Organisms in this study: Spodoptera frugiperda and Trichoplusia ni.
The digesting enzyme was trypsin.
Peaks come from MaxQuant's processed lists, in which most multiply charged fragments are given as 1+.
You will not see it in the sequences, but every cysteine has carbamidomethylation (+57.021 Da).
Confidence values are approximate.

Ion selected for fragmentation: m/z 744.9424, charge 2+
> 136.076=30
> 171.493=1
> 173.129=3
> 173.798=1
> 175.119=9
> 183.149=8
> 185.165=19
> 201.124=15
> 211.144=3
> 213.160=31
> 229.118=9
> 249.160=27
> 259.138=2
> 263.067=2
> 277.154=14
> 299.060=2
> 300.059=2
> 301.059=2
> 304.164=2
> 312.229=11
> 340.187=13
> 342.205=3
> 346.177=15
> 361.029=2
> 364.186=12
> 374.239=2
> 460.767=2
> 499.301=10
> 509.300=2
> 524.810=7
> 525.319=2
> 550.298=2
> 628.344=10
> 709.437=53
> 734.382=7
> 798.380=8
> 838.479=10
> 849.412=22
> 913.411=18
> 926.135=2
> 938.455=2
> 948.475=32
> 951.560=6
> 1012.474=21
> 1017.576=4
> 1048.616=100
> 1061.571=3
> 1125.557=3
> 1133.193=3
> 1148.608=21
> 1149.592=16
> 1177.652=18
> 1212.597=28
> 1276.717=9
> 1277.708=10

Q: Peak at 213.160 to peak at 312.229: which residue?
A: The two peaks differ by 99.069; this matches valine (V), residue mass 99.068.

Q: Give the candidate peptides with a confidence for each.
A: VIVEPLEPLPVQR, very high

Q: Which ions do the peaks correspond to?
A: 175.119 -> y1; 183.149 -> int(PL-CO); 185.165 -> a2; 201.124 -> int(VE-CO); 211.144 -> int(PL); 213.160 -> b2; 229.118 -> int(VE); 312.229 -> b3; 340.187 -> int(EPL); 342.205 -> int(IVE); 499.301 -> y4; 524.810 -> y9²⁺; 709.437 -> y6; 838.479 -> y7; 951.560 -> y8; 1048.616 -> y9; 1177.652 -> y10; 1276.717 -> y11

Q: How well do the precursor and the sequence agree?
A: A theoretical m/z of 744.9429 puts the error at -0.6 ppm.

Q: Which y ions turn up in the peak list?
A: y1, y4, y6, y7, y8, y9, y10 and y11.

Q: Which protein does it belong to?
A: [histone H3]-trimethyl-L-lysine(9) demethylase (LOC113505720, A0A7E5WVY9, Trichoplusia ni), residues 786 to 798.